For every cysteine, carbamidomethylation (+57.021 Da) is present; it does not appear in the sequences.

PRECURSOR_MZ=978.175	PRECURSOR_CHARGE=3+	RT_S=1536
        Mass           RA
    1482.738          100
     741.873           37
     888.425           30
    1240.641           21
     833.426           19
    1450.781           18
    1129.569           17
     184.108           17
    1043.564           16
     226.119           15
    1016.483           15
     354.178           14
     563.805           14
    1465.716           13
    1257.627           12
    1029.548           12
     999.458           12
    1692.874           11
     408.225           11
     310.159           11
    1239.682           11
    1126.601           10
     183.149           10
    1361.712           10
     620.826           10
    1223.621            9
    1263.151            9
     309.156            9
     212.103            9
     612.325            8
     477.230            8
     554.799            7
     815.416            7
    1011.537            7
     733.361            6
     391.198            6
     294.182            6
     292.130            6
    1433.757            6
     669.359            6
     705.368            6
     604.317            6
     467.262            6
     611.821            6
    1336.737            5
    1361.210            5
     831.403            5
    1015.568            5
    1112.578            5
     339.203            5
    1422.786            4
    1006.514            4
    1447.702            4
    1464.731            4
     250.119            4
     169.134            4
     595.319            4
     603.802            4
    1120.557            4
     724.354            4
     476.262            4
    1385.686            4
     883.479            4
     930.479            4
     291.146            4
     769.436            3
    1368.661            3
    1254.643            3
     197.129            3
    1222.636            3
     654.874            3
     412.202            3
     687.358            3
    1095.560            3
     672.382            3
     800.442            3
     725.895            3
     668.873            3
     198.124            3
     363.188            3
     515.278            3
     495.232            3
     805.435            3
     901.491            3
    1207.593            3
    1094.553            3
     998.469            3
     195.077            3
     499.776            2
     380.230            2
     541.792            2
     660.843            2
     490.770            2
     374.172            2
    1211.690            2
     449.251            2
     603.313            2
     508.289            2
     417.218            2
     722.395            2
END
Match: NPPVPQLHQTQPIPQQLQGK(bio)NSEK
Posterior probability: 0.90
Matched intensity: 73% | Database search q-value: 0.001 | Protein match: Polyadenylate-binding protein (pAbp, P21187) | Position in protein: 531-554 | Measured neutral mass: 2931.503 Da
Assigned peaks:
1482.74	y11
741.87	y11++
888.43	y6
1240.64	b11
1450.78	b13
1129.57	y8
184.11	a2
226.12	internal-PQ
1016.48	y7
354.18	internal-PQQ
1465.72	y11-NH3
1257.63	y9
999.46	y7-NH3
1692.87	y13
408.23	b4
1361.71	y22++ 13C
620.83	b11++
1223.62	b11-NH3
1263.15	y20++
309.16	b3
212.10	b2
612.33	b11-H2O++ 13C
477.23	y4
1011.54	b9
733.36	y11-NH3++
391.20	b4-NH3
294.18	internal-PPV
292.13	b3-NH3
1433.76	b13-NH3
705.37	internal-PQLHQT
604.32	internal-PQLHQ
467.26	internal-IPQQ
611.82	b11-H2O++
1361.21	y22++
831.40	y5
1112.58	b10
339.20	internal-PQL
1422.79	a13
1464.73	y11-H2O
169.13	internal-PV-CO
595.32	internal-PQQLQ
476.26	internal-PQLH
1385.69	y10
883.48	b8
291.15	b3-H2O
1368.66	y10-NH3
1254.64	y20-NH3++
197.13	internal-PV
1222.64	b11-H2O
412.20	internal-GK(bio)
1095.56	b10-NH3
672.38	internal-PVPQLH
725.90	b13++
198.12	internal-PQ-CO
363.19	y3
495.23	internal-HQTQ
998.47	y7-H2O
195.08	b2-NH3
380.23	a4
660.84	b12-NH3++

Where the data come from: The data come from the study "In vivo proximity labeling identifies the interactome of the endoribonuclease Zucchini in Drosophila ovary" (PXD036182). The specimen is from Drosophila melanogaster. Sample details: material: ovary; genotype: transgenic Zucchini-TurboID; treatment: bait: Zucchini-TurboID; extract: streptavidin-enriched biotinylated peptides. The peptides result from digestion with trypsin. Spectra from Orbitrap Eclipse, fragmentation method HCD.